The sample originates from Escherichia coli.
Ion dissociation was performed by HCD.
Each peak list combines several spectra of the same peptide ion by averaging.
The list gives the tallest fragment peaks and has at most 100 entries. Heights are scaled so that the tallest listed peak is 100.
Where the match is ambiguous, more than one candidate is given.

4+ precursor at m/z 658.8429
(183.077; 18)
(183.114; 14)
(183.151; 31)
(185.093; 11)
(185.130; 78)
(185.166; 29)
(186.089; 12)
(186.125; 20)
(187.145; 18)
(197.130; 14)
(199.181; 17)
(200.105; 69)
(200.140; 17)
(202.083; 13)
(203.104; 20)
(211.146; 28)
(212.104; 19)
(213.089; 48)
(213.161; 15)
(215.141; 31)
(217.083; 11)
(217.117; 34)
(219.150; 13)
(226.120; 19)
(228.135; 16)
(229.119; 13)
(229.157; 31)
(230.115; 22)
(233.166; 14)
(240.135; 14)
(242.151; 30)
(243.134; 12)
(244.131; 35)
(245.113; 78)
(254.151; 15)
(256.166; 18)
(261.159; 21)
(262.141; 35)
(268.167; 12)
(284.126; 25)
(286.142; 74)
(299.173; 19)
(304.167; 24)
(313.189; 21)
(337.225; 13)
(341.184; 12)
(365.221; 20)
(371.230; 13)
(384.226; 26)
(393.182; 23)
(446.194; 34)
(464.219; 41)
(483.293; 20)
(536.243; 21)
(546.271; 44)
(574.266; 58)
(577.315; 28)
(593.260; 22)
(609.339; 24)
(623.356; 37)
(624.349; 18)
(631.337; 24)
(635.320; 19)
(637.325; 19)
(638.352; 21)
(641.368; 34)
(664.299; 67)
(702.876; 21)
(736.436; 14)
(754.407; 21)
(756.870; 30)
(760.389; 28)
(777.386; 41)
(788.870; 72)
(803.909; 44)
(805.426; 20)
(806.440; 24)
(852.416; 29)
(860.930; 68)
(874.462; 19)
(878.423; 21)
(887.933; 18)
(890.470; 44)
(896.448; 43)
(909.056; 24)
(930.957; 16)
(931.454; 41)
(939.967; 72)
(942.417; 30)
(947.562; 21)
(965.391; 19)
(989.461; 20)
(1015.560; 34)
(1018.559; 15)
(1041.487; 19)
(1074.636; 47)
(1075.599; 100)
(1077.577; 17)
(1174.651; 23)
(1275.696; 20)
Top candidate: AIAQVGTISANSDETVGKLIAEAMDK (confidence 0.99)
Protein's organism: Escherichia coli
Residues whose order the peaks leave open: A1-I2, G6-T7, D25-K26
Interpreted peaks: 1075.599 = y10 | 185.130 = b2 | 245.113 = y2-NH3 | 939.967 = y18^2 | 200.105 = int(AQ) | 860.930 = y16^2 | 664.299 = y6 | 803.909 = y15^2 | 890.470 = y8 | 896.448 = y17^2 | 464.219 = y4 | 931.454 = y18-NH3^2 | 777.386 = y7 | 623.356 = b7-H2O | 244.131 = y2-H2O | 262.141 = y2 | 641.368 = b7 | 215.141 = int(TI) | 852.416 = y16-NH3^2 | 760.389 = y14^2 | 384.226 = b4 | 393.182 = y3 | 1174.651 = y11 | 593.260 = y5 | 702.876 = y13^2 | 313.189 = int(IAQ) | 638.352 = y12^2 | 483.293 = b5 | 186.125 = int(GK) | 1275.696 = y12 | 299.173 = int(AQV) | 187.145 = int(TI-CO) | 887.933 = y17-NH3^2 | 256.166 = b3 | 624.349 = b7-NH3 | 200.140 = int(QV-CO) | 228.135 = int(QV) | 930.957 = y18-H2O^2 | 1018.559 = y9 | 736.436 = b8-H2O | 197.130 = int(TI-H2O) | 202.083 = int(NS) | 371.230 = int(VGTI) | 186.089 = int(AN)